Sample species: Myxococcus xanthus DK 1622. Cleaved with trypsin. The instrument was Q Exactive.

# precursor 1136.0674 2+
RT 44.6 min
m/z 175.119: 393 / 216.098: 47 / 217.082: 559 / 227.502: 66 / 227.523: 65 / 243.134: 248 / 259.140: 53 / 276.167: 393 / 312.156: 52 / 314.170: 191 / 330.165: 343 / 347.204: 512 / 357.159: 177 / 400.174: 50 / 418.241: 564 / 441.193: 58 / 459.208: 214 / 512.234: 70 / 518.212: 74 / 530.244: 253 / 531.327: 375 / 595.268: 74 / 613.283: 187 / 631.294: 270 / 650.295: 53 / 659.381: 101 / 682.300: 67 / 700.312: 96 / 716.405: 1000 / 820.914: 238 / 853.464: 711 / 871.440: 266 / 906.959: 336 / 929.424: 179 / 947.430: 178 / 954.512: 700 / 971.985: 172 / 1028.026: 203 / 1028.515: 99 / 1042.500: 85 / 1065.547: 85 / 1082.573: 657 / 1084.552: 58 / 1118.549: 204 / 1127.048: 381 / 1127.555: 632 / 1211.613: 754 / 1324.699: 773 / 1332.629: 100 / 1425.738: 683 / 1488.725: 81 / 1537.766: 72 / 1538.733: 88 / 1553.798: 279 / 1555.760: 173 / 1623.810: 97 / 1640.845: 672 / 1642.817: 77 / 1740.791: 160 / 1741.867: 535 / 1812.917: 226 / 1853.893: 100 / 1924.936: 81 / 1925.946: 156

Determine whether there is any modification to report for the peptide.
No, none.

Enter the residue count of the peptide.
The peptide is 21 residues long.

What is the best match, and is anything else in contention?
1. SELEATSQTLEQTHGQLAATR (confidence 99%)

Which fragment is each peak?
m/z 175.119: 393 [y(1)] / 216.098: 47 [internal-SQ] / 217.082: 559 [b(2)] / 227.502: 66 [?] / 227.523: 65 [?] / 243.134: 248 [internal-EL] / 259.140: 53 [y(2)-NH3] / 276.167: 393 [y(2)] / 312.156: 52 [b(3)-H2O] / 314.170: 191 [internal-LEA] / 330.165: 343 [b(3)] / 347.204: 512 [y(3)] / 357.159: 177 [?] / 400.174: 50 [?] / 418.241: 564 [y(4)] / 441.193: 58 [b(4)-H2O] / 459.208: 214 [b(4)] / 512.234: 70 [b(5)-H2O] / 518.212: 74 [?] / 530.244: 253 [b(5)] / 531.327: 375 [y(5)] / 595.268: 74 [?] / 613.283: 187 [b(6)-H2O] / 631.294: 270 [b(6)] / 650.295: 53 [?] / 659.381: 101 [y(6)] / 682.300: 67 [?] / 700.312: 96 [b(7)-H2O] / 716.405: 1000 [y(7)] / 820.914: 238 [y(15)++] / 853.464: 711 [y(8)] / 871.440: 266 [y(16)++] / 906.959: 336 [y(17)++] / 929.424: 179 [b(9)-H2O] / 947.430: 178 [b(9)] / 954.512: 700 [y(9)] / 971.985: 172 [?] / 1028.026: 203 [y(19)++] / 1028.515: 99 [?] / 1042.500: 85 [b(10)-H2O] / 1065.547: 85 [y(10)-NH3] / 1082.573: 657 [y(10)] / 1084.552: 58 [?] / 1118.549: 204 [?] / 1127.048: 381 [parent-H2O++] / 1127.555: 632 [parent-NH3++] / 1211.613: 754 [y(11)] / 1324.699: 773 [y(12)] / 1332.629: 100 [?] / 1425.738: 683 [y(13)] / 1488.725: 81 [?] / 1537.766: 72 [?] / 1538.733: 88 [?] / 1553.798: 279 [y(14)] / 1555.760: 173 [?] / 1623.810: 97 [y(15)-NH3] / 1640.845: 672 [y(15)] / 1642.817: 77 [?] / 1740.791: 160 [b(16)] / 1741.867: 535 [y(16)] / 1812.917: 226 [y(17)] / 1853.893: 100 [b(17)] / 1924.936: 81 [b(18)] / 1925.946: 156 [b(18) M+1]

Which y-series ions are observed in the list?
y1, y2, y3, y4, y5, y6, y7, y8, y9, y10, y11, y12, y13, y14, y15, y16, y17 and y19.

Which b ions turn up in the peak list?
b2, b3, b4, b5, b6, b9, b16, b17 and b18.

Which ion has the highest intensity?
Ion y(7) is the peak at m/z 716.405: the last 7 residues (GQLAATR), charge 1+.

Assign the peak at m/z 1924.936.
mz=1924.936; ion=b(18); description=the first 18 residues (SELEATSQTLEQTHGQLA), charge 1+